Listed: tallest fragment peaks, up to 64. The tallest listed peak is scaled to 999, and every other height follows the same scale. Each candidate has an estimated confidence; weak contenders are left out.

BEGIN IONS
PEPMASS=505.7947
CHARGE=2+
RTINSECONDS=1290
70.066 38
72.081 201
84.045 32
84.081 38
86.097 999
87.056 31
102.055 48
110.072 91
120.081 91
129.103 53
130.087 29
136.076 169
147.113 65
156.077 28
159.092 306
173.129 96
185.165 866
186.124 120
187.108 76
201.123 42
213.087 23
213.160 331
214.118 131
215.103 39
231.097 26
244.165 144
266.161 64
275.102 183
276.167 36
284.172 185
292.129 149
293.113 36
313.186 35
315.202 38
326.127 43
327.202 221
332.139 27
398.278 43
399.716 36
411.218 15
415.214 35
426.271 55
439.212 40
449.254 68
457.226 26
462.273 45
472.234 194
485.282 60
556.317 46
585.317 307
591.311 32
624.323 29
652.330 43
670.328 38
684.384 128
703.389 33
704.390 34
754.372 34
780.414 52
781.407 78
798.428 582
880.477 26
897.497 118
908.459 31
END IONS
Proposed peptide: IVNVIGMHK (99%)
Modified residues: none
Elemental formula: C45H79N13O11S
Mass error: +0.6 ppm
Bond coverage: 8 of 8
Taxon: Homo sapiens
Observed mass: 1009.575 Da
Residues whose order the peaks leave open: none
Fragment matches: 86.097 = imm(L/I); 185.165 = a2; 798.428 = y7; 213.160 = b2; 585.317 = y5; 327.202 = b3; 72.081 = imm(V); 472.234 = y4; 284.172 = y2; 214.118 = internal-VN; 684.384 = y6; 186.124 = internal-VN-CO; 897.497 = y8; 110.072 = imm(H); 781.407 = y7-NH3; 449.254 = y8++; 147.113 = y1; 266.161 = y2-H2O; 426.271 = b4; 129.103 = y1-H2O; 398.278 = a4; 326.127 = internal-GMH; 439.212 = internal-IGMH; 84.081 = imm(K-NH3); 399.716 = y7++; 313.186 = internal-VNV; 415.214 = y3; 87.056 = imm(N); 130.087 = y1-NH3; 880.477 = y8-NH3

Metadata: Source organism: Homo sapiens. Experimental condition: run type: fraction series; strain: Hep3B; material: cells; health: hepatocellular carcinoma; method: Q Exactive, data-dependent LC-MS/MS; fraction: fraction 16. Fragmentation used: HCD.